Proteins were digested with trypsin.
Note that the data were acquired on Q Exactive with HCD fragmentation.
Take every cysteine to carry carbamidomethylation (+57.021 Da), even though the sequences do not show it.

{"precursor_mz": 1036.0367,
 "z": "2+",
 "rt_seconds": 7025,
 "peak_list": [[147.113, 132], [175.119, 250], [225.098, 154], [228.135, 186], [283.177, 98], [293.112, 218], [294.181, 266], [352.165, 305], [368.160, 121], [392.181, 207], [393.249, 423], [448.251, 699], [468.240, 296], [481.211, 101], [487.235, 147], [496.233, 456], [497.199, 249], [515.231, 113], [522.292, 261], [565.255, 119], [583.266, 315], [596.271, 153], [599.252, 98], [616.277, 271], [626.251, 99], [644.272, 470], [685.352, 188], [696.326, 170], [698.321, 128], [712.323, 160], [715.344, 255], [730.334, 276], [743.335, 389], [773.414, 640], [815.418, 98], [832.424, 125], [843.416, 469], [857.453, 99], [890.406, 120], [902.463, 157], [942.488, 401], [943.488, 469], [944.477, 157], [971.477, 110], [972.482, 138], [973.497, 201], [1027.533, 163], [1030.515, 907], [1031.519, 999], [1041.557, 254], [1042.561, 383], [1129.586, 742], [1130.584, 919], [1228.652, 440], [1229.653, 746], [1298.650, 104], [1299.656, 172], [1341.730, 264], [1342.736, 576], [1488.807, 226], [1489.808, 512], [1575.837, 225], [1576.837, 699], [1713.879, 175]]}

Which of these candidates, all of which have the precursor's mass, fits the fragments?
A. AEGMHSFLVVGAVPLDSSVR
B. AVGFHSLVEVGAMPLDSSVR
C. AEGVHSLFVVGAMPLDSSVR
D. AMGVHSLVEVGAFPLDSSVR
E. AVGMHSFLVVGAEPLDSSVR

E
Matched b and y ions by option: 4 for A, 5 for B, 4 for C, 8 for D and 19 for E.

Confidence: secure
Peak labels: y1 (175.119), y4 (448.251), y7 (773.414), y8 (902.463), y9 (973.497), y10 (1030.515), y11 (1129.586), y12 (1228.652), y13 (1341.730), y14 (1488.807), y15 (1575.837), b3 (228.135), b5 (496.233), b6 (583.266), b7 (730.334), b8 (843.416), b9 (942.488), b10 (1041.557), b13 (1298.650), b6-18 (565.255), b7-18 (712.323), a5 (468.240), a8 (815.418), prec-17^2 (1027.533), b9 13C (943.488), y10 13C (1031.519), y11 13C (1130.584)